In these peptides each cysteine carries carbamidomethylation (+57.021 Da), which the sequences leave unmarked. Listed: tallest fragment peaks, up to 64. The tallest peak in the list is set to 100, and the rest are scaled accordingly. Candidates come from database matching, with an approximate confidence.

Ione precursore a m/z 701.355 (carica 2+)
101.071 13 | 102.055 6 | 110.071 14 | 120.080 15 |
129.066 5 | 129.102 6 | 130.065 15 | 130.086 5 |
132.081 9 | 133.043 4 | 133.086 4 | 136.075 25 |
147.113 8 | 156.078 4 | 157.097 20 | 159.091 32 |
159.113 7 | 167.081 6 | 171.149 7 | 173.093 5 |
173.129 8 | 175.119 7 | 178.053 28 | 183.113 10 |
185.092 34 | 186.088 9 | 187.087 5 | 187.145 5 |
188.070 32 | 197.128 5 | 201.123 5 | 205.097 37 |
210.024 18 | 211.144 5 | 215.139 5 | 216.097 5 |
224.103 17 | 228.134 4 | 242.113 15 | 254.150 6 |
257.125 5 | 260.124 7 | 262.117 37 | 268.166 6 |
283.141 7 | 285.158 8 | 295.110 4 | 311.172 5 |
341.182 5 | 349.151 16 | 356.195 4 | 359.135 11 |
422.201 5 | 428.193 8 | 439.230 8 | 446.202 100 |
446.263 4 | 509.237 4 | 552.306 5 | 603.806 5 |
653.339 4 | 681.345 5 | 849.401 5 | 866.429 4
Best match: VGQATIESGIPSGW
ID confidence: very strong, 99%
Formula: C62H96N16O21; Backbone bonds with an ion: 7 of 13; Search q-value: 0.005; Source protein: Phosphoglycerate kinase 2 (Pgk2, P09041); Position in protein: 298-311; Peptide ends: one end was not made by the enzyme; Residues the ladder does not order: V1-G2, T5-I10
Matched peaks: 101.071 imm. Q; 102.055 imm. E; 129.102 a2; 157.097 b2; 159.091 imm. W; 187.087 y1-H2O; 205.097 y1; 224.103 int PSG-H2O; 242.113 int PSG; 257.125 int GQA; 262.117 y2; 268.166 int GIP; 285.158 b3; 349.151 y3; 356.195 b4; 428.193 y4-H2O; 439.230 b5-H2O; 446.202 y4; 552.306 b6-H2O; 681.345 b7-H2O

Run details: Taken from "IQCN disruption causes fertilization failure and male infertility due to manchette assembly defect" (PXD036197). Sample species: Mus musculus. Conditions of this sample: strain: C57BL/6J; material: testis; time: 8 weeks of age; extract: calmodulin immunoprecipitation eluate. Protease for the digest: trypsin. Analysis was carried out on Q Exactive HF. The software merged each recognised isotope cluster into one peak at charge 1.